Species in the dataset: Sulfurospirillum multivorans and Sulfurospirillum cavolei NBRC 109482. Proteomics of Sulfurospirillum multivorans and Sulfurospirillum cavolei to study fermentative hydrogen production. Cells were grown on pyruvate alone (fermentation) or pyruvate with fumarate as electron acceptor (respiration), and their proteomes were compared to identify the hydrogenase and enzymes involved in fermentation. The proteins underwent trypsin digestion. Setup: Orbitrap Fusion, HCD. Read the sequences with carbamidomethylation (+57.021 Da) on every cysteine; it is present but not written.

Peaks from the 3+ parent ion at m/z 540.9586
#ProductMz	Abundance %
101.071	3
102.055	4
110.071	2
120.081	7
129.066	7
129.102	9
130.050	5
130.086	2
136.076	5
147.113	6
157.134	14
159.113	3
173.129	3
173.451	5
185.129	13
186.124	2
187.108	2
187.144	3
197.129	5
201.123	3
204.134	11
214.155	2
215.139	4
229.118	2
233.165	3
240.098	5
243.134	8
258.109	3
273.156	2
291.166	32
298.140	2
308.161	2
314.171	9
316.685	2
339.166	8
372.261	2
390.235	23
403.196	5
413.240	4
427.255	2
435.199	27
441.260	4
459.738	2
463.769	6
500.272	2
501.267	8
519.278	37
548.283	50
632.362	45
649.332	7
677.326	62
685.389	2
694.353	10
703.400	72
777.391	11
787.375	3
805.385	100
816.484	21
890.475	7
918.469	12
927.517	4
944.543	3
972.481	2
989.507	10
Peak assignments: immonium Q = 101.071 | immonium E = 102.055 | y1-H2O = 129.102 | y1-NH3 = 130.086 | immonium Y = 136.076 | y1 = 147.113 | internal IA-CO = 157.134 | internal IA = 185.129 | y2-H2O = 186.124 | y2-NH3 = 187.108 | internal DL-CO = 201.123 | y2 = 204.134 | internal LE-CO = 215.139 | internal DL = 229.118 | internal EQ-H2O = 240.098 | internal LE = 243.134 | internal EQ = 258.109 | y3-H2O = 273.156 | y3 = 291.166 | internal AIE = 314.171 | y6²⁺ = 316.685 | b5²⁺ = 339.166 | y4 = 390.235 | b6²⁺ = 403.196 | internal AIEV = 413.240 | internal IAIE = 427.255 | b3 = 435.199 | b7²⁺ = 459.738 | y9-H2O²⁺ = 463.769 | y5-H2O = 501.267 | y5 = 519.278 | b4 = 548.283 | y6 = 632.362 | a5 = 649.332 | b5 = 677.326 | y7-H2O = 685.389 | y7 = 703.400 | a6 = 777.391 | b6-H2O = 787.375 | b6 = 805.385 | y8 = 816.484 | a7 = 890.475 | b7 = 918.469 | y9-NH3 = 927.517 | y9 = 944.543 | b8-NH3 = 972.481 | b8 = 989.507
Call: RYDLEQIAIEVSGK (confidence 99%)
Modifications: none
Formula: C71H117N19O24
Calculated monoisotopic mass: 1619.8519 Da
Share of listed intensity explained: 91%
Bond coverage: 11 of 13
Protein's organism: Sulfurospirillum multivorans
Observed mass: 1619.854 Da
Residues whose order the peaks leave open: R1-D3